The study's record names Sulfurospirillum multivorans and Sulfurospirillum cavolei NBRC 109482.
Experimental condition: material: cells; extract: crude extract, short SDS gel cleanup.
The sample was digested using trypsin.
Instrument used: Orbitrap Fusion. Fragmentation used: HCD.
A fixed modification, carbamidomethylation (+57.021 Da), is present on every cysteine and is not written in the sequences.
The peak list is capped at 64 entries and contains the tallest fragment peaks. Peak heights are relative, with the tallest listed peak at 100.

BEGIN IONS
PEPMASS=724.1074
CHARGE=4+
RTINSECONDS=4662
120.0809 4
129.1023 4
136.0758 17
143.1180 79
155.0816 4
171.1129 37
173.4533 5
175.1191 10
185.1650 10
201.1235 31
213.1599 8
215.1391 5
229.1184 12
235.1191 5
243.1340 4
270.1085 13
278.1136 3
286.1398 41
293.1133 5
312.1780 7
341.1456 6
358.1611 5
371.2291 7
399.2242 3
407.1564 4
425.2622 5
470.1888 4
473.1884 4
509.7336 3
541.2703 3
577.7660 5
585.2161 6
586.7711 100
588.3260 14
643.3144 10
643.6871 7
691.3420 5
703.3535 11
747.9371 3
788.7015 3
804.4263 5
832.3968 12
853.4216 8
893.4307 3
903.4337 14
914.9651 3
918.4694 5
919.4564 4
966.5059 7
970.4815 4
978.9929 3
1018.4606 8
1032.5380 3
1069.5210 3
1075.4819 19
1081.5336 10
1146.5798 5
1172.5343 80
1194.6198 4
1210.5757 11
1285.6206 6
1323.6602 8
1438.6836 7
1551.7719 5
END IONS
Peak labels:
136.0758: imm(Y)
143.1180: a2
155.0816: PG internal
171.1129: b2
175.1191: y1
185.1650: VI-CO internal
201.1235: LD-CO internal
213.1599: VI internal
215.1391: IE-CO internal
229.1184: LD internal
235.1191: PH internal
243.1340: IE internal
270.1085: PGD internal
278.1136: NY internal
286.1398: b3
293.1133: YE internal
312.1780: y2
341.1456: PGDA internal
358.1611: DIE internal
371.2291: a4
399.2242: b4
407.1564: NYE internal
425.2622: y3
470.1888: PGDAE internal
473.1884: DIED internal
509.7336: y8++
577.7660: y10-H2O++
585.2161: PGDAED internal
586.7711: y10++
588.3260: y4
643.3144: y11++
703.3535: y5
832.3968: y6
903.4337: y7
1018.4606: y8
1069.5210: y18++
1075.4819: y9
1172.5343: y10
1285.6206: y11
Putative peptide: GLDIEDLPHVINYELPGDAEDYLHR (prob. 99%)
Mods: none; Elemental formula: C129H193N33O43; Precursor mass error: +2.6 ppm; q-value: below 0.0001; Observed mass: 2892.400 Da; Residues the ladder does not order: G1-L2, E5-L7, P8-E14